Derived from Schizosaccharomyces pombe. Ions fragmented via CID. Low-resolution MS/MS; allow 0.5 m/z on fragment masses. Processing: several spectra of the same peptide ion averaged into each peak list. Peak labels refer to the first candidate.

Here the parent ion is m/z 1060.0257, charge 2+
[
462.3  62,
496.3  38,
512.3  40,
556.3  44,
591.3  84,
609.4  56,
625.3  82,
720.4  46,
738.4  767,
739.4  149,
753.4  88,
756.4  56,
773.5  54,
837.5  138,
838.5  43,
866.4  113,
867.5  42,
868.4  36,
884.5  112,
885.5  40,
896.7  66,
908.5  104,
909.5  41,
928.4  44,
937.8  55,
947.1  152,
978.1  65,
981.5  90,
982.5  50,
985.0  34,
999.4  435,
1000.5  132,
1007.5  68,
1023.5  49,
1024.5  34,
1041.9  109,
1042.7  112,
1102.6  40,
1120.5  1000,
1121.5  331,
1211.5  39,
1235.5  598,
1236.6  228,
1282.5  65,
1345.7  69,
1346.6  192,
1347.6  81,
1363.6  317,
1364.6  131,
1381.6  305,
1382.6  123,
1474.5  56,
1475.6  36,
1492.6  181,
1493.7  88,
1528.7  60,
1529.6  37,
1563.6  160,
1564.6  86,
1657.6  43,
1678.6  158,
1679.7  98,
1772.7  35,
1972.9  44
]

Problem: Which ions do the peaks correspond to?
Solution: 462.3 is y4, 512.3 is y9²⁺, 556.3 is b5, 591.3 is y5, 609.4 is b6-H2O, 720.4 is y6-H2O, 738.4 is y6, 739.4 is y6+i, 756.4 is b7, 837.5 is y7, 838.5 is y7+i, 866.4 is b8-H2O, 884.5 is b8, 885.5 is b8+i, 908.5 is y8, 909.5 is y8+i, 947.1 is y17²⁺, 981.5 is b9-H2O, 999.4 is b9, 1000.5 is b9+i, 1023.5 is y9, 1024.5 is y9+i, 1102.6 is y10-H2O, 1120.5 is y10, 1121.5 is y10+i, 1211.5 is b11, 1235.5 is y11, 1236.6 is y11+i, 1282.5 is b12, 1345.7 is y12-H2O, 1346.6 is y12-NH3, 1347.6 is y12-NH3+i, 1363.6 is y12, 1381.6 is b13, 1382.6 is b13+i, 1474.5 is y13-H2O, 1492.6 is y13, 1493.7 is y13+i, 1528.7 is b14, 1529.6 is b14+i, 1563.6 is y14, 1564.6 is y14+i, 1657.6 is b15, 1678.6 is y15, 1679.7 is y15+i, 1772.7 is b16, 1972.9 is b18

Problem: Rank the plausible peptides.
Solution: LITIDAEQDPDAVFEDTVK (confidence 0.99)